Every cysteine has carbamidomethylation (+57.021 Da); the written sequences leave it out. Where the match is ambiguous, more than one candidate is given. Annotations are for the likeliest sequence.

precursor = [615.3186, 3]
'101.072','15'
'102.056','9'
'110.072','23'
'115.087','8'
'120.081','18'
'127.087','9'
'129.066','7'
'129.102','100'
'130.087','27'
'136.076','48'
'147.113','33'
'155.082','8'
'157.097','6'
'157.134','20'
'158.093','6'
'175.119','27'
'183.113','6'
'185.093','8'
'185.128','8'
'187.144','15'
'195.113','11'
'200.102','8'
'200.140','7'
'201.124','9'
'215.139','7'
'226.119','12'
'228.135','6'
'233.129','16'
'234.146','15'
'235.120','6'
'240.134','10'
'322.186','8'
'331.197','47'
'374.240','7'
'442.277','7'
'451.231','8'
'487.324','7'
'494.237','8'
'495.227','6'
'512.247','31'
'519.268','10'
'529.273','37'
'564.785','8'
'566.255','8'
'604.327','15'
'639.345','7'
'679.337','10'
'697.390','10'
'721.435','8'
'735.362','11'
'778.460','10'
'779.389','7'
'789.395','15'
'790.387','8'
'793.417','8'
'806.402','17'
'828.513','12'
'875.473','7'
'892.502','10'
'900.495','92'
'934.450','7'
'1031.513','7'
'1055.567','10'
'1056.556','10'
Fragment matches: 101.072 is immonium Q | 110.072 is immonium H | 129.102 is y1-H2O | 130.087 is y1-NH3 | 136.076 is immonium Y | 147.113 is y1 | 183.113 is b2-NH3 | 200.140 is b2 | 374.240 is y3 | 487.324 is y4 | 512.247 is b5-NH3 | 529.273 is b5 | 721.435 is y6 | 778.460 is y7 | 789.395 is b7 | 875.473 is y8-NH3 | 892.502 is y8 | 934.450 is b8-H2O | 1055.567 is y9
Sequences that fit:
1. KAQSNPYYNGPHLNLK (very strong, 99%)
PTMs: none | Formula: C83H126N24O24 | Calculated mass: 1842.9377 Da | Mass error: -2.0 ppm | Explained intensity: 41% | Source protein: LIM domain only protein 7 (LMO7, Q8WWI1) | Precursor neutral mass: 1842.934 Da | Stretches of unproven order: K1-A2, Q3-N5, P6-Y7, P11-H12, N14-L15

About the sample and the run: Sample source (organism): Homo sapiens. Sample conditions: material: primary fibroblasts; treatment: untreated control; extract: nuclear protein fraction; method: LC-MS/MS Q Exactive, data-dependent, label-free. Proteins were proteolysed with trypsin. Fragmentation used: HCD.